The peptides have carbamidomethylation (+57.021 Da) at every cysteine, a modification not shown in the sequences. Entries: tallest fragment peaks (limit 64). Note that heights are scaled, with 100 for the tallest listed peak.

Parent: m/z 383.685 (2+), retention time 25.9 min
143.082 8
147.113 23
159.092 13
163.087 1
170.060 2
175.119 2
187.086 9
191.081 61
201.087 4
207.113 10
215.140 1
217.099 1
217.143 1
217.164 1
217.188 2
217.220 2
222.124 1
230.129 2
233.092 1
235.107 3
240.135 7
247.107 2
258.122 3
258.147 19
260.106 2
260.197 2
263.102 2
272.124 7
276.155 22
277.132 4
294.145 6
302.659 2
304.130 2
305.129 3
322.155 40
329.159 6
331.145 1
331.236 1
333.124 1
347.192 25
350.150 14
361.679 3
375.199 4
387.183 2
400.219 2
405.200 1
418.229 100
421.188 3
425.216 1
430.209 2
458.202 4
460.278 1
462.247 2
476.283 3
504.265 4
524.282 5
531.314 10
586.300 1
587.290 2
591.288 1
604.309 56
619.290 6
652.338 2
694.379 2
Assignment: FDVEIGS [95%]
Modified residues: none
Intensity explained: 21%
Bond coverage: 5 of 6
Protein's organism: Bos taurus
Precursor neutral mass: 765.355 Da
Specificity: one end was not made by the enzyme
Peak annotations: 276.155 y3+, 405.200 y4+, 504.265 y5+, 619.290 y6+, 263.102 b2+, 604.309 b5+, 258.147 y3-H2O+, 387.183 y4-H2O+, 235.107 a2+

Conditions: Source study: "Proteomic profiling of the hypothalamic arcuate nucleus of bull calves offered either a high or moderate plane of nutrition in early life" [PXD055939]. Origin (species): Bos taurus. Tissue homogenised with beads, protein extracted and digested with the PreOmics iST kit; peptides in 3% acetonitrile/0.1% formic acid analysed by label-free nanoLC-MS/MS on an M-Class UPLC coupled to a Q Exactive HF-X; MaxQuant/Andromeda search. Conditions of this sample: material: hypothalamic arcuate nucleus. Proteolytic enzyme: trypsin. Precursors were fragmented using HCD.